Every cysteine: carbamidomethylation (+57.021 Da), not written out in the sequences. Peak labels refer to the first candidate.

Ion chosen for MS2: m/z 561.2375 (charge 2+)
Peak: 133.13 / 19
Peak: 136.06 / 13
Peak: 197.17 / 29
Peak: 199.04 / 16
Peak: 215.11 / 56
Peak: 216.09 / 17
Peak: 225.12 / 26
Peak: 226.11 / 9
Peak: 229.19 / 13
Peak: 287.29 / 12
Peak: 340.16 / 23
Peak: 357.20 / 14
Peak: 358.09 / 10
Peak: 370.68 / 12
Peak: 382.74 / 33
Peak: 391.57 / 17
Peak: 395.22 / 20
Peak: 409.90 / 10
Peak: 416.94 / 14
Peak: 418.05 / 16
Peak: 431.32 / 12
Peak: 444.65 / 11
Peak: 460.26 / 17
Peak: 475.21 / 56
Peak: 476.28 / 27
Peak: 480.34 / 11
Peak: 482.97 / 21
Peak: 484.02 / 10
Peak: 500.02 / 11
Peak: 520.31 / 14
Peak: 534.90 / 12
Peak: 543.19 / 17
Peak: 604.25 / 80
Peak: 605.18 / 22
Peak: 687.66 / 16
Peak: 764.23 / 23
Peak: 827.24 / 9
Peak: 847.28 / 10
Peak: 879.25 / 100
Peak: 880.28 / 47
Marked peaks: {"y3 +GWR": 418.05, "y4 +G": 475.21, "y5 +E": 604.25, "y6 +C": 764.23, "y6^2": 382.74, "y7 +D": 879.25, "b3 +ELD": 358.09, "b2-H2O": 225.12, "b3-H2O": 340.16, "b4-H2O": 500.02, "a2": 215.11, "y5 iso1": 605.18, "y7 iso1": 880.28}
Match: ELDCEGGWR [near certain, 99%]
Modifications: only the fixed ones
Chemical formula: C46H68N14O17S
Theoretical neutral mass: 1120.4608 Da
Precursor error: -0.3 ppm
Explained intensity: 56%
Bonds covered: 5 of 8
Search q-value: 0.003
Precursor neutral mass: 1120.460 Da
Order not shown by the fragments: E1-L2, G7-R9

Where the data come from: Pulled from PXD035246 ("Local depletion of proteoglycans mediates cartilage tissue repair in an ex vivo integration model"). Sample from Sus scrofa domesticus. Explants homogenized in Tris with inhibitors, reduced with DTT, alkylated with iodoacetamide, GuHCl resuspension, trypsin digestion, C18 SPE; nanoLC on 50 cm EASY-Spray C18, 60 min gradient, Orbitrap Fusion Lumos DDA with CID ion-trap MS2. The sample: material: articular cartilage explant; medium: SILAC DMEM with 10% dialyzed FBS, heavy arginine and lysine. Enzyme used for proteolysis: trypsin. MS/MS on Orbitrap Fusion Lumos, fragmentation by HCD. The fragment scans are low resolution (about ±0.5 m/z).